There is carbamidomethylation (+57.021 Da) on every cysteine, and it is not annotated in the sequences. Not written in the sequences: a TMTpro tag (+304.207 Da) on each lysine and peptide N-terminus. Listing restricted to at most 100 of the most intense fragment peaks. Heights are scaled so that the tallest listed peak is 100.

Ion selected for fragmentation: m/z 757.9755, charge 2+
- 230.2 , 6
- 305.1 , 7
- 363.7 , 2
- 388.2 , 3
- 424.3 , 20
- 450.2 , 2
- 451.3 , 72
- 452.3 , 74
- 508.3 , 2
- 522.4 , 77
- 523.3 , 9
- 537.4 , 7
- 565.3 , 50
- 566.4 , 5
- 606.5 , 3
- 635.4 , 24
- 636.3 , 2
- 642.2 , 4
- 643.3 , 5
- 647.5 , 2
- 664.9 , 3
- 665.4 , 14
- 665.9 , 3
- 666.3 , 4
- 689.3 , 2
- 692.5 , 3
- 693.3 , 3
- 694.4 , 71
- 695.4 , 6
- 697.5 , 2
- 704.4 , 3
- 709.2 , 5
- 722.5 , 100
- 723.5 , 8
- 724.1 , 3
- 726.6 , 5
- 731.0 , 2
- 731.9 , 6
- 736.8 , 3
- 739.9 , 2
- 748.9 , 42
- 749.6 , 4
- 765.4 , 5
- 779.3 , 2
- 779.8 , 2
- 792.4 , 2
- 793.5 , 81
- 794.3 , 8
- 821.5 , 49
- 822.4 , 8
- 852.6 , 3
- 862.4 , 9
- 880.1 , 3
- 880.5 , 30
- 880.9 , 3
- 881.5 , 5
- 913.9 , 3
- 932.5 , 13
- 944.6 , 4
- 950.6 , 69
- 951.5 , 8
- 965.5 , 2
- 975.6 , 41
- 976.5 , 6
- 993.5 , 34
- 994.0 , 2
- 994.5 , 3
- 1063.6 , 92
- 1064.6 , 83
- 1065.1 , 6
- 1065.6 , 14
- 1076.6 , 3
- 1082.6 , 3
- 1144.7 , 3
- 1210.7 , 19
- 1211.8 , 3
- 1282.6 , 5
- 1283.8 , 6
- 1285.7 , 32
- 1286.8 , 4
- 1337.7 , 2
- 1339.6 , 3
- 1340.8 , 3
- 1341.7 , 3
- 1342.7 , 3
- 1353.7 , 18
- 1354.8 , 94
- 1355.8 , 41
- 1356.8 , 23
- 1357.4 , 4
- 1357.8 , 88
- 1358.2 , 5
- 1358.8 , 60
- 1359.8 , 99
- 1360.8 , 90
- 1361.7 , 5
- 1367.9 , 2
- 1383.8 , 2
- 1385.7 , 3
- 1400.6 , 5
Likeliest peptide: FIEVSLAK (99%)
Modifications: only the fixed ones; Formula: C59[13C]14H121N11[15N]4O18; Monoisotopic mass: 1513.9365 Da; Mass error: -0.0 ppm; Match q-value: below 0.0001; Protein's organism: Streptomyces formicae; Precursor neutral mass: 1513.936 Da; Order not shown by the fragments: none
Peak assignments: 424.3 -> a1 | 451.3 -> y1 | 452.3 -> b1 | 522.4 -> y2 | 523.3 -> y2 iso1 | 537.4 -> a2 | 565.3 -> b2 | 566.4 -> b2 iso1 | 635.4 -> y3 | 636.3 -> y3 iso1 | 694.4 -> b3 | 695.4 -> b3 iso1 | 704.4 -> y4-18 | 722.5 -> y4 | 723.5 -> y4 iso1 | 748.9 -> parent-18^2+ | 793.5 -> b4 | 794.3 -> b4 iso1 | 821.5 -> y5 | 822.4 -> y5 iso1 | 862.4 -> b5-18 | 880.5 -> b5 | 932.5 -> y6-18 | 950.6 -> y6 | 951.5 -> y6 iso1 | 975.6 -> b6-18 | 976.5 -> b6-18 iso1 | 993.5 -> b6 | 1063.6 -> y7

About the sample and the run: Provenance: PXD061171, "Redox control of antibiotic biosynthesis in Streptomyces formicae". The sample was taken from Streptomyces formicae. Conditions of this sample: material: whole-cell biomass; medium: SFM agar; time: 5 days growth. The proteins had been digested by trypsin. Instrument: Orbitrap Eclipse, CID. Fragment m/z values are accurate only to about 0.5.